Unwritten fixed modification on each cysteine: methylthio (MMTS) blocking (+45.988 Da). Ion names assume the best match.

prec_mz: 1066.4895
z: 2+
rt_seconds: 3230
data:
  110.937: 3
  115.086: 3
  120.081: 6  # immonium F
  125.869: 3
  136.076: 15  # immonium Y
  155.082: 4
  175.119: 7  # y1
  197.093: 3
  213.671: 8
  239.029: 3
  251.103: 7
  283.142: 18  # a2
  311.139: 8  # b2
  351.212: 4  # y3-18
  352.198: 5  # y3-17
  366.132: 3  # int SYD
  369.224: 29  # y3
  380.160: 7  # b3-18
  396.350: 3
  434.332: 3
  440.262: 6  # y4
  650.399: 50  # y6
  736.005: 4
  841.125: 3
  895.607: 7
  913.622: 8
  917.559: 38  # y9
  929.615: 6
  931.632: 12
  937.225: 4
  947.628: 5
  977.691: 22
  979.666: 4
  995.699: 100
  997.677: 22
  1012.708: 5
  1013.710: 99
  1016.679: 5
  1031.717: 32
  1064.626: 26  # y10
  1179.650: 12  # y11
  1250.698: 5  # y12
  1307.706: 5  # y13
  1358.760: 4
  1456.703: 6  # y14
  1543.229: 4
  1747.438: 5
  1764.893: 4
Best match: YFSYDCGADFPGIPLAPPR, near certain
Molecular formula: C99H138N22O27S2 | Monoisotopic mass: 2130.9543 Da | Precursor mass error: +4.7 ppm | Bond coverage: 11 of 18 | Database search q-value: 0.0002 | From protein: Laminin subunit beta-2 (Lamb2, Q61292) | Protein's organism: Mus musculus | Precursor neutral mass: 2130.964 Da

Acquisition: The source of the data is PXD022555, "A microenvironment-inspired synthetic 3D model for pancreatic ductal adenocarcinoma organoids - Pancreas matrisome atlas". The sample analysed here came from Mus musculus. Conditions of this sample: strain: C57BL/6; material: pancreas; health: normal; extract: extracellular matrix proteins. The proteins had been digested by trypsin. MS used: Q Exactive HF-X.